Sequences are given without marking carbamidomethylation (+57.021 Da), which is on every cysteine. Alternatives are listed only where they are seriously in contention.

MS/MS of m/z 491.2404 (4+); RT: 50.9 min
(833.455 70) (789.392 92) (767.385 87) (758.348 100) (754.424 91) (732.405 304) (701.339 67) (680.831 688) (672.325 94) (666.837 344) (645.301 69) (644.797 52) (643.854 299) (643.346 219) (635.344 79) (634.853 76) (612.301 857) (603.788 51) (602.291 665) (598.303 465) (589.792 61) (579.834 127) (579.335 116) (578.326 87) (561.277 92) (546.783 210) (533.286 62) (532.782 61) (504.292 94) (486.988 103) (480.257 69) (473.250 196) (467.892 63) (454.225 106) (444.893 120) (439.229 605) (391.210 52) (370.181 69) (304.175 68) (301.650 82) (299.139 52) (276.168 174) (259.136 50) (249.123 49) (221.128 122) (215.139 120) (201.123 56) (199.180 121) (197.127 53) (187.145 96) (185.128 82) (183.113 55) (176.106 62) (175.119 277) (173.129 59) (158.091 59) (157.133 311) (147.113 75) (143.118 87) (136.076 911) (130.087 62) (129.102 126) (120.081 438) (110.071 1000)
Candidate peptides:
* RFQELDRFMHYYTR: 99%
Chemical formula: C89H128N26O23S
Monoisotopic mass: 1960.9366 Da
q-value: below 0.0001
Measured neutral mass: 1960.932 Da
Marked peaks:
  110.071 H immonium
  120.081 F immonium
  136.076 Y immonium
  158.091 y1-NH3
  175.119 y1
  259.136 y2-NH3
  276.168 y2
  301.650 y4(2+)
  304.175 b2
  370.181 y5(2+)
  439.229 y3
  454.225 b10(3+)
  467.892 y10(3+)
  473.250 b7(2+)
  486.988 prec-NH3(4+)
  546.783 b8(2+)
  561.277 b4
  602.291 y4
  603.788 b9-NH3(2+)
  612.301 b9(2+)
  644.797 y9(2+)
  645.301 y9(2+) M+1
  672.325 b10-NH3(2+)
  680.831 b10(2+)
  701.339 y10(2+)
  789.392 b6

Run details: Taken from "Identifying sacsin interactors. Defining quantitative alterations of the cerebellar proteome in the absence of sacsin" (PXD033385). The study's record names Homo sapiens and Mus musculus. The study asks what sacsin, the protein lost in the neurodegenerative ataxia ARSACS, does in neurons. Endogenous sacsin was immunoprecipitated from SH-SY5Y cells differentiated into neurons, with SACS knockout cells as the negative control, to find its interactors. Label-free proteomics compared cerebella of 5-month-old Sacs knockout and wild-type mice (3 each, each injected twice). Experimental condition: strain: C57BL/6; material: cerebellum; genotype: Sacs knockout; extract: whole tissue lysate (8 M urea); method: Orbitrap Exploris 480. Digested with trypsin. Fragmentation method: HCD.